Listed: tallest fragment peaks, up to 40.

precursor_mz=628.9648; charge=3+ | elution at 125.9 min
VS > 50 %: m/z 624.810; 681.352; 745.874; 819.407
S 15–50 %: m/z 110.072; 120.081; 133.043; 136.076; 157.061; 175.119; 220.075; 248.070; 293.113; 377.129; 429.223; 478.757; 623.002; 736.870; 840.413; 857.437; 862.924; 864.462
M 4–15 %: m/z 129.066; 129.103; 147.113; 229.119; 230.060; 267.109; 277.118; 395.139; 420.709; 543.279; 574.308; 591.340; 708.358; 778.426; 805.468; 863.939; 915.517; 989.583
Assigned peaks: y1 +R = 175.119; y4 +ENR = 574.308; y6 +PW = 857.437; y6^2 = 429.223; y7^2 +V = 478.757; y8^2 +E = 543.279; y9^2 +Y = 624.810; y10^2 +I = 681.352; y11^2 +E = 745.874; y12^2 +F = 819.407; y13^2 +S = 862.924; b2 +C[Carbamidomethyl]S = 248.070; b3 +F = 395.139; y6-NH3 = 840.413; y6-NH3^2 = 420.709; y11-H2O^2 = 736.870; b2-H2O = 230.060; b3-H2O = 377.129; a1 = 133.043; a2 = 220.075; internal EV = 229.119; internal FE = 277.118; internal YE = 293.113; immonium F = 120.081; immonium Y = 136.076
Call: C[Carbamidomethyl]SFEIYEVPWENRR
Est. probability: 99%
Next best: none
Modifications: carbamidomethylation on C1
Molecular formula: C84H121N23O25S
Calculated monoisotopic mass: 1883.8625 Da
Cleavages seen: 10 of 13
Species: Homo sapiens
Observed mass: 1883.873 Da
Residues the ladder does not order: P9-W10, E11-R13

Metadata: The origin of the sample is Homo sapiens. Sample conditions: material: stimulated saliva; extract: LysC and trypsin digest; method: nano-LC C18 reversed phase, Q Exactive HF, top12 DDA HCD. Ion dissociation was performed by HCD.